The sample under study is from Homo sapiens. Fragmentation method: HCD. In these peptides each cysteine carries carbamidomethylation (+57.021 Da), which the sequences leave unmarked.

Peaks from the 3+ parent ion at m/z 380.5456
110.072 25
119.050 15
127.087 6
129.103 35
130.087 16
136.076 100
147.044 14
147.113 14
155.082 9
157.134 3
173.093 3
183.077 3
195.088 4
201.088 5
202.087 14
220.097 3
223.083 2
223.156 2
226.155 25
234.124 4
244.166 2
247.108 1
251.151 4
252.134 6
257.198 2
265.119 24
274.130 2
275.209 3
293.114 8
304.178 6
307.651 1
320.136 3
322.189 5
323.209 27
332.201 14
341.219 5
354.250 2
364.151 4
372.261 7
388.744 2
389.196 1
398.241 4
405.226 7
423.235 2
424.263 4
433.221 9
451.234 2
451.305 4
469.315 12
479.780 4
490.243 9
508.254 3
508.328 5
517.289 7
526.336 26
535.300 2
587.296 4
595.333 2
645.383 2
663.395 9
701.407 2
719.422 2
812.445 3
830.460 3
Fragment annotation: 136.076: immonium Y | 129.103: y1-H2O | 323.209: internal PPK | 526.336: y5 | 226.155: internal PK | 110.072: immonium H | 265.119: a2 | 130.087: y1-NH3 | 147.113: y1 | 332.201: y6²⁺ | 469.315: y4 | 663.395: y6 | 155.082: internal GP | 293.114: b2 | 405.226: internal LHGP | 372.261: y3 | 252.134: internal GPP | 127.087: internal GP-CO | 322.189: internal ALH | 201.088: internal EA | 195.088: internal HG | 364.151: b3 | 451.305: y4-H2O | 251.151: internal LH | 424.263: y8²⁺ | 479.780: y9-H2O²⁺ | 173.093: internal EA-CO | 183.077: internal EA-H2O | 275.209: y2 | 388.744: y7²⁺ | 223.156: internal LH-CO | 354.250: y3-H2O | 257.198: y2-H2O | 451.234: internal EALH | 389.196: internal HGPP | 307.651: b5²⁺
Sequence: YEALHGPPKK
Certainty: very strong
Mods: none
Molecular formula: C53H82N14O14
Error: +1.3 ppm
Share of listed intensity explained: 76%
Neutral mass: 1138.615 Da
Order not shown by the fragments: Y1-E2